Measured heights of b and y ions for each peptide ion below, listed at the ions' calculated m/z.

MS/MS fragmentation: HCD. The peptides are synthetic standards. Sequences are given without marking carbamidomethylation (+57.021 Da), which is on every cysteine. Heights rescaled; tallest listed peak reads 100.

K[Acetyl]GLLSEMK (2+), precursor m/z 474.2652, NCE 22
[147.11,33] (y1);
[228.13,62] (b2);
[278.15,84] (y2);
[341.22,100] (b3);
[407.20,13] (y3);
[454.30,30] (b4);
[494.23,91] (y4);
[541.33,6] (b5);
[607.31,89] (y5);
[670.38,27] (b6);
[720.40,68] (y6);
[777.42,77] (y7);
[801.42,15] (b7)

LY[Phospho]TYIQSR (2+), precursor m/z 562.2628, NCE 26
[175.12,4] (y1);
[262.15,15] (y2);
[357.12,77] (b2);
[390.21,37] (y3);
[458.17,25] (b3);
[503.29,27] (y4);
[621.23,15] (b4);
[666.36,32] (y5);
[734.32,5] (b5);
[767.40,100] (y6);
[1010.43,37] (y7)

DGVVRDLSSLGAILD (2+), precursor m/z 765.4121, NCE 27
[247.13,54] (y2);
[272.12,6] (b3);
[360.21,10] (y3);
[371.19,2] (b4);
[431.25,2] (y4);
[465.24,2] (b9 2+);
[488.27,3] (y5);
[521.78,4] (b10 2+);
[527.29,5] (b5);
[550.29,76] (b11 2+);
[585.81,67] (b12 2+);
[601.36,3] (y6);
[642.35,17] (b13 2+);
[688.39,2] (y7);
[698.89,3] (b14 2+);
[755.40,10] (b7);
[842.44,9] (b8);
[929.47,8] (b9);
[1042.55,19] (b10);
[1099.57,13] (b11);
[1159.63,2] (y11);
[1170.61,100] (b12);
[1258.70,1] (y12);
[1283.70,47] (b13)

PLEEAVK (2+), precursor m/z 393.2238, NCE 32
[147.11,100] (y1);
[211.14,41] (b2);
[246.18,47] (y2);
[317.22,39] (y3);
[340.19,37] (b3);
[446.26,27] (y4);
[469.23,30] (b4);
[540.27,37] (b5);
[575.30,64] (y5);
[688.39,73] (y6)

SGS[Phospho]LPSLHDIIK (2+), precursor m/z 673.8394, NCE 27
[147.11,11] (y1);
[260.20,6] (y2);
[312.06,35] (b3);
[373.28,4] (y3);
[461.77,27] (y8 2+);
[488.31,4] (y4);
[518.31,15] (y9 2+);
[625.37,100] (y5);
[738.45,4] (y6);
[825.48,5] (y7);
[922.54,92] (y8);
[1035.62,5] (y9);
[1087.48,3] (b10);
[1200.57,4] (b11)

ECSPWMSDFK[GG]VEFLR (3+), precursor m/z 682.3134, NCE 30
[175.12,27] (y1);
[288.20,11] (y2);
[290.08,26] (b2);
[377.11,7] (b3);
[435.27,39] (y3);
[453.26,16] (y6 2+);
[526.80,28] (y7 2+);
[564.31,74] (y4);
[584.31,5] (y8 2+);
[627.83,24] (y9 2+);
[663.38,100] (y5);
[693.35,23] (y10 2+);
[786.39,21] (y11 2+);
[834.91,98] (y12 2+);
[878.43,51] (y13 2+);
[905.52,26] (y6);
[1052.59,19] (y7);
[1167.62,18] (y8);
[1254.65,38] (y9);
[1385.69,28] (y10);
[1571.77,6] (y11)

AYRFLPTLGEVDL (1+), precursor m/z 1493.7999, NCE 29
[391.21,5] (b3);
[538.28,4] (b4);
[651.36,6] (b5);
[843.45,17] (y8);
[849.46,3] (b7);
[956.53,3] (y9);
[962.55,3] (b8);
[1148.61,14] (b10);
[1247.68,4] (b11);
[1259.70,3] (y11);
[1362.71,100] (b12)

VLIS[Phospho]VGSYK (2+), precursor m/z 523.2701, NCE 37
[147.11,75] (y1);
[213.16,100] (b2);
[310.18,60] (y2);
[397.21,33] (y3);
[417.19,6] (y7 2+);
[454.23,89] (y4);
[553.30,52] (y5);
[720.30,30] (y6)

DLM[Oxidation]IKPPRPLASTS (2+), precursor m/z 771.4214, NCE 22
[376.15,57] (b3);
[489.24,36] (b4);
[527.31,3] (y10 2+);
[575.30,3] (y6);
[589.34,1] (b10 2+);
[617.33,10] (b5);
[624.86,4] (b11 2+);
[657.37,13] (y12 2+);
[668.38,4] (b12 2+);
[713.91,29] (y13 2+);
[718.90,14] (b13 2+);
[828.46,3] (y8);
[925.51,100] (y9);
[967.54,1] (b8);
[1053.61,13] (y10);
[1166.69,4] (y11)

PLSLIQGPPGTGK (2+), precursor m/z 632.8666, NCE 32
[147.11,15] (y1);
[204.13,12] (y2);
[211.14,77] (b2);
[298.18,54] (b3);
[305.18,5] (y3);
[362.20,7] (y4);
[411.26,47] (b4);
[427.74,2] (y9 2+);
[459.26,16] (y5);
[524.34,16] (b5);
[556.31,63] (y6);
[613.33,100] (y7);
[652.40,10] (b6);
[709.42,5] (b7);
[741.39,45] (y8);
[806.48,2] (b8);
[854.47,51] (y9);
[967.56,19] (y10);
[1054.59,81] (y11);
[1118.62,2] (b12);
[1167.67,13] (y12)

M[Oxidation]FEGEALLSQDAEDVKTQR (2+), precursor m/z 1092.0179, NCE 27
[175.12,8] (y1);
[295.11,20] (b2);
[303.18,7] (y2);
[404.23,24] (y3);
[424.15,22] (b3);
[481.18,7] (b4);
[532.32,22] (y4);
[610.22,15] (b5);
[631.39,34] (y5);
[638.81,2] (y11 2+);
[681.25,22] (b6);
[695.35,3] (y12 2+);
[746.42,15] (y6);
[751.89,4] (y13 2+);
[787.41,7] (y14 2+);
[794.34,27] (b7);
[851.93,2] (y15 2+);
[875.46,10] (y7);
[880.44,18] (y16 2+);
[890.41,1] (b16 2+);
[907.42,18] (b8);
[944.97,14] (y17 2+);
[946.50,33] (y8);
[994.46,5] (b9);
[1018.50,4] (y18 2+);
[1061.52,27] (y9);
[1122.51,2] (b10);
[1189.58,23] (y10);
[1237.54,7] (b11);
[1276.61,100] (y11);
[1389.70,65] (y12);
[1437.62,1] (b13);
[1502.78,30] (y13);
[1552.65,5] (b14);
[1573.82,23] (y14);
[1651.72,3] (b15);
[1702.86,4] (y15);
[1759.88,9] (y16);
[1779.81,2] (b16);
[1888.92,3] (y17)